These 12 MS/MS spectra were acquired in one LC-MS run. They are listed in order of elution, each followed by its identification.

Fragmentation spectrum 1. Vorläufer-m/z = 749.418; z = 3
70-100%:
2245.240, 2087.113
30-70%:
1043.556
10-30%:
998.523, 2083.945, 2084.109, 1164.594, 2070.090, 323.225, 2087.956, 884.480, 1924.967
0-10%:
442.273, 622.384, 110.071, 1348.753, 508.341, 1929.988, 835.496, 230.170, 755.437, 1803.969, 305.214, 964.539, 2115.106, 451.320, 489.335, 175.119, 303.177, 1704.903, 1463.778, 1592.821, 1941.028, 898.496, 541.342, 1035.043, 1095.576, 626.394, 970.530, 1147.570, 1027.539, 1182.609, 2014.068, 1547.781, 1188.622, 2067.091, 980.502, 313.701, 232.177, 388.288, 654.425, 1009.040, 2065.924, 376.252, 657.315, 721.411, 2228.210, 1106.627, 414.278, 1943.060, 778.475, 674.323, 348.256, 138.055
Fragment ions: y1 +R = 175.119, y2 +Q = 303.177, y5 +QNE = 674.323, y6 +K[TMTpro] = 1106.627, y8 +EI = 1348.753, y9 +D = 1463.778, y10 +E = 1592.821, b1 +[TMTpro]-H = 442.273, b2 +V = 541.342, b3 +I = 654.425, b5 +ED = 898.496, b6 +E = 1027.539, a1 = 414.278, imm. H = 110.071, intact tag = 305.214
Interpretation: [TMTpro]-HVIEDEIK[TMTpro]QNEQR - 0.90
Calculated monoisotopic mass: 2245.2312 Da | Bonds covered: 10 of 12 | Order not shown by the fragments: Q9-E11

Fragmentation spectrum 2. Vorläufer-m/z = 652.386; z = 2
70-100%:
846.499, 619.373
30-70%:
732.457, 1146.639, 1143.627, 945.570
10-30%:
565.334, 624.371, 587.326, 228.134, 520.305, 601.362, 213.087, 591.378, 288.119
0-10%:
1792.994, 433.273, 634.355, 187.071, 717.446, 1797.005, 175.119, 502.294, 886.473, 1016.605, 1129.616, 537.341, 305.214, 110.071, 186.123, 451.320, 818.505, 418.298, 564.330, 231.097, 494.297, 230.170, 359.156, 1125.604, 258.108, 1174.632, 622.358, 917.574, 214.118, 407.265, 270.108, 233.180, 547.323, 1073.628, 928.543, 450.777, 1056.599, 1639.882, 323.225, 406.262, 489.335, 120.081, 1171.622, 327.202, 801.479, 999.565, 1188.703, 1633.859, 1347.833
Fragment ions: y1 +R = 175.119, y6 = 587.326, y9 +ALD = 886.473, b1 +[TMTpro]-L = 418.298, b2 +A = 489.335, b4 +LD = 717.446, intact tag = 305.214
Interpretation: [TMTpro]-LALDNGGLAR - 0.90
Calculated monoisotopic mass: 1302.7580 Da | Bonds covered: 4 of 9 | Order not shown by the fragments: L3-D4, N5-A9

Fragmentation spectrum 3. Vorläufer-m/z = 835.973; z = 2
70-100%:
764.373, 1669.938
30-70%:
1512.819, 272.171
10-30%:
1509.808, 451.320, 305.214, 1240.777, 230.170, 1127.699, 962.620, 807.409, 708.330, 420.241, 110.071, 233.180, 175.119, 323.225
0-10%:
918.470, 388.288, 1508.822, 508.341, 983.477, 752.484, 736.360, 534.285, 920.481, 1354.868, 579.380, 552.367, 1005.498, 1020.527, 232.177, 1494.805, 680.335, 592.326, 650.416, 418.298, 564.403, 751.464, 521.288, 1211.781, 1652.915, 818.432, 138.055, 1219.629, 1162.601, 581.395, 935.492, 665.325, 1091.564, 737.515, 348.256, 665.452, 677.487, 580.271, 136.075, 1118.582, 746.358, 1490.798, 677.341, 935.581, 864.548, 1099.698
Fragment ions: y1 +K[TMTpro] = 451.320, y2 +G = 508.341, y3 +A = 579.380, y4 +A = 650.416, y5 +T = 751.464, y6 +L = 864.548, y7 +A = 935.581, b2 +[TMTpro]-ND = 534.285, b3 +M = 665.325, b4 +A = 736.360, b6 +AL = 920.481, intact tag = 305.214
Interpretation: [TMTpro]-NDMAALTAAGK[TMTpro] - 0.85
Calculated monoisotopic mass: 1669.9318 Da | Bonds covered: 9 of 10 | Order not shown by the fragments: N1-D2

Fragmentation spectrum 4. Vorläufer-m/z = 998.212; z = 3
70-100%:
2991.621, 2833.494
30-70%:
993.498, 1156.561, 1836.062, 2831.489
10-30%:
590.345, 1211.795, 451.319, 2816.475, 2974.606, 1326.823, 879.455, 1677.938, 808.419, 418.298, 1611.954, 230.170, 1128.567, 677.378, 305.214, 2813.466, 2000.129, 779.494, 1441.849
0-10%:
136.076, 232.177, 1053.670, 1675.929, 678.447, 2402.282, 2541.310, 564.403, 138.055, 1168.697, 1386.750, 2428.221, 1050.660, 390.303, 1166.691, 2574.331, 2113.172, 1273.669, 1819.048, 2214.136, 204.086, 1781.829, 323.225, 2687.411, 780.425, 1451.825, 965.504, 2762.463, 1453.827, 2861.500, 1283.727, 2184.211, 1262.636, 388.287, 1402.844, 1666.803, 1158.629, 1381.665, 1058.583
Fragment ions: y1 +K[TMTpro] = 451.319, y2 +I = 564.403, y3 +N = 678.447, y4 +T = 779.494, y5 +K[TMTpro] = 1211.795, y6 +D = 1326.823, y7 +D = 1441.849, y9 +GL = 1611.954, y12 +YPQ = 2000.129, y15^2 +MAN = 1158.629, b1 +[TMTpro]-L = 418.298, b3 +GD = 590.345, b4 +S = 677.378, b5 +M = 808.419, b6 +A = 879.455, b7 +N = 993.498, b8 +Y = 1156.561, b10 +PQ = 1381.665, b13 +GLD = 1666.803, b14 +D = 1781.829, b15 +K[TMTpro] = 2214.136, y11-H2O = 1819.048, a1 = 390.303, a5 = 780.425, a7 = 965.504, a8 = 1128.567, imm. Y = 136.076, intact tag = 305.214
Interpretation: [TMTpro]-LGDSMANYPQGLDDK[TMTpro]TNIK[TMTpro] - 0.99
Calculated monoisotopic mass: 2991.6157 Da | Bonds covered: 15 of 18 | Order not shown by the fragments: G2-D3, P9-Q10, G11-L12

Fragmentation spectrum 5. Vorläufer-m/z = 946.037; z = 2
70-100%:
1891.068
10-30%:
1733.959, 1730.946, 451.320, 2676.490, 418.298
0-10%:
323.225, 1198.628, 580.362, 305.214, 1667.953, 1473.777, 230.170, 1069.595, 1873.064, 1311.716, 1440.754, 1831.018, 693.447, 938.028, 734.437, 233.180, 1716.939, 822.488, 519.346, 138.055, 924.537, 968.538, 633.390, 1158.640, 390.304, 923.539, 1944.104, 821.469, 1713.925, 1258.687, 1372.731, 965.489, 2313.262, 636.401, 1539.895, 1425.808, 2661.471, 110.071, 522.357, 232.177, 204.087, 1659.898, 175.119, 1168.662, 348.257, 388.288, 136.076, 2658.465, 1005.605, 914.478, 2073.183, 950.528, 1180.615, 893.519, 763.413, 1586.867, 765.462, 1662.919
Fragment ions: y1 +K[TMTpro] = 451.320, y2 +E = 580.362, y3 +I = 693.447, y4 +E = 822.488, y5 +T = 923.539, y8 +TSF = 1258.687, y9 +N = 1372.731, y10 +T = 1473.777, b1 +[TMTpro]-L = 418.298, b2 +T = 519.346, b3 +N = 633.390, b4 +T = 734.437, b5 +S = 821.469, b6 +F = 968.538, b7 +T = 1069.595, b8 +E = 1198.628, b9 +I = 1311.716, b10 +E = 1440.754, b6-H2O = 950.528, b8-H2O = 1180.615, a1 = 390.304, p = 1891.068, intact tag = 305.214, y5 M+1 = 924.537
Interpretation: [TMTpro]-LTNTSFTEIEK[TMTpro] - 0.99
Calculated monoisotopic mass: 1890.0595 Da | Bonds covered: 10 of 10 | Order not shown by the fragments: none

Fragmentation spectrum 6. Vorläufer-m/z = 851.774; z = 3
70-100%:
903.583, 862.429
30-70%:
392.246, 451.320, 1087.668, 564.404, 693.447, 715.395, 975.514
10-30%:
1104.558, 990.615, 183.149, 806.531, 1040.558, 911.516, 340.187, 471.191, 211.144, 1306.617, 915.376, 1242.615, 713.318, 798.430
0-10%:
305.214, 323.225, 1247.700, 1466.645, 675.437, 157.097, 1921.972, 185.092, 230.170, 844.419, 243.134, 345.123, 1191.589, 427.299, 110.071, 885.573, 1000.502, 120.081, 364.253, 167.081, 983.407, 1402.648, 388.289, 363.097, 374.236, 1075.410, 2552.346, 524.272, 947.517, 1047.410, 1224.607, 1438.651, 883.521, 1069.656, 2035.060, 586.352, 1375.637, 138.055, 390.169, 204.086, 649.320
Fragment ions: y1 +K[TMTpro] = 451.320, y2 +L = 564.404, y3 +E = 693.447, y4 +L = 806.531, y5 +P = 903.583, y6 +S = 990.615, y7 +P = 1087.668, y8 +C[Carbamidomethyl] = 1247.700, b1 +[TMTpro]-S = 392.246, b3 +PP = 586.352, b4 +E = 715.395, b5 +M[Oxidation] = 862.429, b6 +L = 975.514, b7 +E = 1104.558, b8 +S = 1191.589, b9 +D = 1306.617, b10 +C[Carbamidomethyl] = 1466.645, y3-H2O = 675.437, y5-H2O = 885.573, y7-H2O = 1069.656, b5-CH4SO = 798.430, b5-H2O = 844.419, b6-CH4SO = 911.516, b7-CH4SO = 1040.558, b9-CH4SO = 1242.615, b10-CH4SO = 1402.648, a1 = 364.253, a6 = 947.517, a10 = 1438.651, PS-CO internal = 157.097, PS-H2O internal = 167.081, PL-CO internal = 183.149, PS internal = 185.092, PL internal = 211.144, LE internal = 243.134, PLE internal = 340.187, C[Carbamidomethyl]PS internal = 345.123, SDC[Carbamidomethyl] internal = 363.097, EM[Oxidation]L internal = 390.169, PPEM[Oxidation] internal = 471.191, PSPLE internal = 524.272, PPEM[Oxidation]LE internal = 713.318, intact tag = 305.214
Interpretation: [TMTpro]-SPPEM[Oxidation]LESDC[Carbamidomethyl]PSPLELK[TMTpro] - 0.99
Calculated monoisotopic mass: 2552.2999 Da | Bonds covered: 15 of 16 | Order not shown by the fragments: none

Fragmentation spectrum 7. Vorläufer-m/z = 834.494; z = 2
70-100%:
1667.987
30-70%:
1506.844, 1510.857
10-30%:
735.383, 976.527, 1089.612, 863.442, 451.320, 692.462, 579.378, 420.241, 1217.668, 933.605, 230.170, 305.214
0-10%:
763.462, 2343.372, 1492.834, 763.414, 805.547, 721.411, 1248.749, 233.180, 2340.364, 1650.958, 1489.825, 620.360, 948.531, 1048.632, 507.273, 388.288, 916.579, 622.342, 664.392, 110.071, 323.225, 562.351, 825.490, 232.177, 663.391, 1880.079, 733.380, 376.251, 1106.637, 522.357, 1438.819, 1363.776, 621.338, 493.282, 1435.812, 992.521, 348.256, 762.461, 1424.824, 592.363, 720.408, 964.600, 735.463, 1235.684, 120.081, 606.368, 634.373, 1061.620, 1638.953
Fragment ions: y1 +K[TMTpro] = 451.320, y2 +Q = 579.378, y3 +L = 692.462, y4 +L = 805.547, y5 +Q = 933.605, y6 +D = 1048.632, y8 +SL = 1248.749, b1 +[TMTpro]-D = 420.241, b2 +S = 507.273, b3 +L = 620.360, b4 +D = 735.383, b5 +Q = 863.442, b6 +L = 976.527, b7 +L = 1089.612, b8 +Q = 1217.668, y2-NH3 = 562.351, y5-NH3 = 916.579, a3 = 592.363, a6 = 948.531, a7 = 1061.620, p-H2O^2 = 825.490, p = 1667.987, intact tag = 305.214
Interpretation: [TMTpro]-DSLDQLLQK[TMTpro] - 0.99
Calculated monoisotopic mass: 1666.9751 Da | Bonds covered: 8 of 8 | Order not shown by the fragments: none

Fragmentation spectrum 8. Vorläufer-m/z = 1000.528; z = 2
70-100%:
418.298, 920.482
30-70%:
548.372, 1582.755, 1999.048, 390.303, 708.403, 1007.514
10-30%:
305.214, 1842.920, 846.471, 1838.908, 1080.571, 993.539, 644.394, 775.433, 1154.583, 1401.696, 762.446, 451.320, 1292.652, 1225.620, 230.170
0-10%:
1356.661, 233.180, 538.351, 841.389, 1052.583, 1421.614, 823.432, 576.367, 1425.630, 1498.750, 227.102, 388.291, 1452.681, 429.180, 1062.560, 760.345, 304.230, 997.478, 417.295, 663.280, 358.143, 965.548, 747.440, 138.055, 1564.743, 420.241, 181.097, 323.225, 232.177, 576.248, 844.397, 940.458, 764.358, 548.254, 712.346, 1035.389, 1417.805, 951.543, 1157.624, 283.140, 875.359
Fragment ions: y1 +K[TMTpro] = 451.320, y2 +P = 548.372, y3 +C[Carbamidomethyl] = 708.403, y4 +D = 823.432, y5 +P = 920.482, y6 +S = 1007.514, y7 +F = 1154.583, y8 +A = 1225.620, y9 +M = 1356.661, y11 +PE = 1582.755, b1 +[TMTpro]-L = 418.298, b3 +PE = 644.394, b4 +M = 775.433, b5 +A = 846.471, b6 +F = 993.539, b7 +S = 1080.571, b9 +PD = 1292.652, b10 +C[Carbamidomethyl] = 1452.681, y11-H2O = 1564.743, b7-H2O = 1062.560, a1 = 390.303, a4 = 747.440, a6 = 965.548, a7 = 1052.583, PE internal = 227.102, PEM internal = 358.143, PEMA internal = 429.180, PEMAF internal = 576.248, PEMAFS internal = 663.280, intact tag = 305.214
Interpretation: [TMTpro]-LPEMAFSPDC[Carbamidomethyl]PK[TMTpro] - 0.99
Calculated monoisotopic mass: 1999.0404 Da | Bonds covered: 10 of 11 | Order not shown by the fragments: P2-E3

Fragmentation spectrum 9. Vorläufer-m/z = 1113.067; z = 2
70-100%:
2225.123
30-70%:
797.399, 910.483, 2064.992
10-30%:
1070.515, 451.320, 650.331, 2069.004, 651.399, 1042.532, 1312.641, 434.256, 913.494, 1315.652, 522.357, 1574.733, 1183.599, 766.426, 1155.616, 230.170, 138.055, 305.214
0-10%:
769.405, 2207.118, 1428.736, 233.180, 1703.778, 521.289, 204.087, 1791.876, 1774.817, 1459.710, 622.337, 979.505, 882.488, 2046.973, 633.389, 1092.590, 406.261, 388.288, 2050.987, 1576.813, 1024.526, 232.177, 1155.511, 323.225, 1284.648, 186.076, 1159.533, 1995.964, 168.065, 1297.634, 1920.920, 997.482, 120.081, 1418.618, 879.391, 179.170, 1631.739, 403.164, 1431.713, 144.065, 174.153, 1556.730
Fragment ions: y1 +K[TMTpro] = 451.320, y2 +A = 522.357, y3 +E = 651.399, y4 +D = 766.426, y5 +F = 913.494, y6 +E = 1042.532, y7 +L = 1155.616, y8 +C[Carbamidomethyl] = 1315.652, y9 +L = 1428.736, y12 +SEF = 1791.876, b1 +[TMTpro]-E = 434.256, b2 +S = 521.289, b3 +E = 650.331, b4 +F = 797.399, b5 +L = 910.483, b6 +C[Carbamidomethyl] = 1070.515, b7 +L = 1183.599, b8 +E = 1312.641, b9 +F = 1459.710, b10 +D = 1574.733, b11 +E = 1703.778, b12 +A = 1774.817, y3-H2O = 633.389, y6-H2O = 1024.526, y8-H2O = 1297.634, b10-H2O = 1556.730, a1 = 406.261, a3 = 622.337, a4 = 769.405, a5 = 882.488, a8 = 1284.648, a9 = 1431.713, p = 2225.123, C[Carbamidomethyl]LE internal = 403.164, imm. F = 120.081, intact tag = 305.214
Interpretation: [TMTpro]-ESEFLC[Carbamidomethyl]LEFDEAK[TMTpro] - 0.99
Calculated monoisotopic mass: 2224.1219 Da | Bonds covered: 12 of 12 | Order not shown by the fragments: none

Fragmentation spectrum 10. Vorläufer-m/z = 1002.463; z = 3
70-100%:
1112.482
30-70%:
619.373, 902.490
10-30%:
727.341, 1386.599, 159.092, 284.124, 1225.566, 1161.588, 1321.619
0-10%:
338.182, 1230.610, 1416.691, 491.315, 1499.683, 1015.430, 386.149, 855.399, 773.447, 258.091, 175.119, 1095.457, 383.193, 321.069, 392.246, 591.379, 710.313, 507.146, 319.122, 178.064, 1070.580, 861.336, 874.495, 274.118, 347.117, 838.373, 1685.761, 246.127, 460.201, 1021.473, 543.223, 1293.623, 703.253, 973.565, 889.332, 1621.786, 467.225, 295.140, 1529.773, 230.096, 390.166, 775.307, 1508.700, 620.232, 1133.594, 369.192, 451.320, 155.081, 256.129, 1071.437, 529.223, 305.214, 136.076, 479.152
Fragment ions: y1 +R = 175.119, y2 +Y = 338.182, y3 +E = 467.225, y5 +PY = 727.341, y6 +Q = 855.399, y7 +C[Carbamidomethyl] = 1015.430, y8 +P = 1112.482, y9 +I = 1225.566, b1 +[TMTpro]-S = 392.246, b2 +V = 491.315, b3 +Q = 619.373, b5 +PG = 773.447, b6 +E = 902.490, b8 +VC[Carbamidomethyl] = 1161.588, b9 +C[Carbamidomethyl] = 1321.619, y5-NH3 = 710.313, y6-NH3 = 838.373, y8-NH3 = 1095.457, a3 = 591.379, a6 = 874.495, a8 = 1133.594, a9 = 1293.623, PG internal = 155.081, PC[Carbamidomethyl]-CO internal = 230.096, PC[Carbamidomethyl] internal = 258.091, PGE internal = 284.124, C[Carbamidomethyl]W-CO internal = 319.122, C[Carbamidomethyl]C[Carbamidomethyl] internal = 321.069, C[Carbamidomethyl]W internal = 347.117, PGEV internal = 383.193, PC[Carbamidomethyl]Q internal = 386.149, PYE internal = 390.166, C[Carbamidomethyl]WL internal = 460.201, C[Carbamidomethyl]C[Carbamidomethyl]W internal = 507.146, PGEVC[Carbamidomethyl] internal = 543.223, C[Carbamidomethyl]C[Carbamidomethyl]WL internal = 620.232, PGEVC[Carbamidomethyl]C[Carbamidomethyl] internal = 703.253, PC[Carbamidomethyl]QPYE internal = 775.307, imm. Y = 136.076, imm. W = 159.092, intact tag = 305.214
Interpretation: [TMTpro]-SVQPGEVC[Carbamidomethyl]C[Carbamidomethyl]WLC[Carbamidomethyl]IPC[Carbamidomethyl]QPYEYR - 0.99
Calculated monoisotopic mass: 3004.3665 Da | Bonds covered: 15 of 20 | Order not shown by the fragments: P4-G5, V7-C8, W10-C12, P17-Y18

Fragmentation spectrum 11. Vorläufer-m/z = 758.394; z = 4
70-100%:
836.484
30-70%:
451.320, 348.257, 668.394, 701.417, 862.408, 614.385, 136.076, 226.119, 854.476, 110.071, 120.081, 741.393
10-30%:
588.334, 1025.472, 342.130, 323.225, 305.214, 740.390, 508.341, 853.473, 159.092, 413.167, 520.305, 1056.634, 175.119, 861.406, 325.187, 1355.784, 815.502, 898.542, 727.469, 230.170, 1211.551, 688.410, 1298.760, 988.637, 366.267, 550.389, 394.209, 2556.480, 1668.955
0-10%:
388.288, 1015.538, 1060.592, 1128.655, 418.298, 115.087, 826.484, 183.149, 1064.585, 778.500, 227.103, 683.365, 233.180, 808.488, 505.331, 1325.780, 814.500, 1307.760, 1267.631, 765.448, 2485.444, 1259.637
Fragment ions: y1 +K[TMTpro] = 451.320, y2 +Y = 614.385, y3 +L = 727.469, b2 +[TMTpro]-SQ = 520.305, b3 +Y = 683.365, b4 +G = 740.390, b5 +L = 853.473, PED internal = 342.130, PEDA internal = 413.167, imm. F = 120.081, imm. Y = 136.076, intact tag = 305.214
Interpretation: [TMTpro]-SQYGLPEDAIVYC[Carbamidomethyl]NFNQLYK[TMTpro] - 0.90
Calculated monoisotopic mass: 3029.5454 Da | Bonds covered: 7 of 19 | Order not shown by the fragments: S1-Q2, P6-Q17

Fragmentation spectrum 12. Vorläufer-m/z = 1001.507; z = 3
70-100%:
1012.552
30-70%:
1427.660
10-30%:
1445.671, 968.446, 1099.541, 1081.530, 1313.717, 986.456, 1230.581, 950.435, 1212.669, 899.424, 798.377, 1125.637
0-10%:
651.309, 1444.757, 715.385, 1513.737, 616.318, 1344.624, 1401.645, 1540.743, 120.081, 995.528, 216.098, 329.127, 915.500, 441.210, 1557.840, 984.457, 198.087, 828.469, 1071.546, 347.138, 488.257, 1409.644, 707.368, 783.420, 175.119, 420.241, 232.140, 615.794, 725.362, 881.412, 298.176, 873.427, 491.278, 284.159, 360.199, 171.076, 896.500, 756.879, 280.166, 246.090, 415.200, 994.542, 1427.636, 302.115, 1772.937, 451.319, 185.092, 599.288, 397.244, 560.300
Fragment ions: y1 +R = 175.119, y2 +G = 232.140, y3 +Q = 360.199, y4 +Q = 488.257, y5 +Q = 616.318, y6 +V = 715.385, y7 +L = 828.469, y8 +S = 915.500, y9 +P = 1012.552, y10 +L = 1125.637, y11 +S = 1212.669, y12 +T = 1313.717, y13 +M = 1444.757, y14 +L = 1557.840, y16 +NT = 1772.937, b1 +[TMTpro]-D = 420.241, b2 +A = 491.278, b3 +C[Carbamidomethyl] = 651.309, b4 +F = 798.377, b5 +T = 899.424, b6 +S = 986.456, b7 +L = 1099.541, b8 +M = 1230.581, b9 +N = 1344.624, b10 +T = 1445.671, y5-NH3 = 599.288, y9-H2O = 994.542, y9-NH3 = 995.528, b5-H2O = 881.412, b6-H2O = 968.446, b7-H2O = 1081.530, b10-H2O = 1427.660, b11-H2O = 1540.743, a7 = 1071.546, PS internal = 185.092, NT-H2O internal = 198.087, NT internal = 216.098, MN internal = 246.090, SLP-H2O internal = 280.166, SLP internal = 298.176, MNT-H2O internal = 329.127, MNT internal = 347.138, PSLV internal = 397.244, imm. F = 120.081
Interpretation: [TMTpro]-DAC[Carbamidomethyl]FTSLMNTLMTSLPSLVQQQGR - 0.99
Calculated monoisotopic mass: 3001.4996 Da | Bonds covered: 23 of 23 | Order not shown by the fragments: none

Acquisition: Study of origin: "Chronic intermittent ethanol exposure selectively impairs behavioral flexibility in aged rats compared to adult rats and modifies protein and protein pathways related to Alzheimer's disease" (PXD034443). The sample analysed here came from Rattus norvegicus. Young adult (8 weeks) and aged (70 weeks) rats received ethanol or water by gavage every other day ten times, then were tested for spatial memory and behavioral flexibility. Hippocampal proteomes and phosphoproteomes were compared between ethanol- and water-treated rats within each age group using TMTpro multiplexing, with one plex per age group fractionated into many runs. The sample: material: hippocampus; time: aged (70 weeks old at start); tmt mix: ethanol gavage and water gavage rats; fraction: 17. Digestion enzyme: trypsin. The measurements were made on Q Exactive HF.